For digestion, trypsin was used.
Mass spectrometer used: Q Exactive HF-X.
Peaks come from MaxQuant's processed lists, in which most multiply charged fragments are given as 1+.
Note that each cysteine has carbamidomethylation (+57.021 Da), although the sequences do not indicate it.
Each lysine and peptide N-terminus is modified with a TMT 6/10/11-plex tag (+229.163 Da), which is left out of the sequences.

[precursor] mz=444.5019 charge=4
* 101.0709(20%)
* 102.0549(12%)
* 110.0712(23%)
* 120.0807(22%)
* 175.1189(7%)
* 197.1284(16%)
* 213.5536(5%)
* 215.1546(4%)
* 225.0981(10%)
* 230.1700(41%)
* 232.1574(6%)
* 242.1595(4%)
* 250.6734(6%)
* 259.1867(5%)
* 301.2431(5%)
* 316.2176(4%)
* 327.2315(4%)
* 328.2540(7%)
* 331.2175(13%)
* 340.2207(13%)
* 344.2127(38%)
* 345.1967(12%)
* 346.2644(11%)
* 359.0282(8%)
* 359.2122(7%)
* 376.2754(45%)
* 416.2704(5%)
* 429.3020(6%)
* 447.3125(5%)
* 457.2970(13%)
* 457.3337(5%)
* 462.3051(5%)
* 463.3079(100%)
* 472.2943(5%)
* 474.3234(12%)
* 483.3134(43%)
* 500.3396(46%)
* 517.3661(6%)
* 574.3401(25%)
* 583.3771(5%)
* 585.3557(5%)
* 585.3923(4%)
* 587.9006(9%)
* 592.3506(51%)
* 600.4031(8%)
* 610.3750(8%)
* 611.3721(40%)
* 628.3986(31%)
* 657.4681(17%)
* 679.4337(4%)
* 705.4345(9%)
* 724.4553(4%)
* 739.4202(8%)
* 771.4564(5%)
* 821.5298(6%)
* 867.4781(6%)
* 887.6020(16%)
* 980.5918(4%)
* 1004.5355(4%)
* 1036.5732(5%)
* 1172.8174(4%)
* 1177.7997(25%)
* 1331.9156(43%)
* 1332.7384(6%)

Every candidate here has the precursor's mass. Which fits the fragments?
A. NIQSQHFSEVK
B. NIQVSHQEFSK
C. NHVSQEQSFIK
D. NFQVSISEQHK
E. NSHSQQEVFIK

Selected: B, NIQVSHQEFSK. How many b and y ions does each candidate match? 4 for A, 12 for B, 2 for C, 2 for D and 2 for E.

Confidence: almost certain
Explained peaks:
376.2754 y_1
463.3079 y_2
232.1574 y_2^2
610.3750 y_3
739.4202 y_4
867.4781 y_5
1004.5355 y_6
344.2127 b_1
457.2970 b_2
585.3557 b_3
771.4564 b_5
1036.5732 b_7
316.2176 a_1
429.3020 a_2
101.0709 imm Q
102.0549 imm E
110.0712 imm H
120.0807 imm F
230.1700 whole tag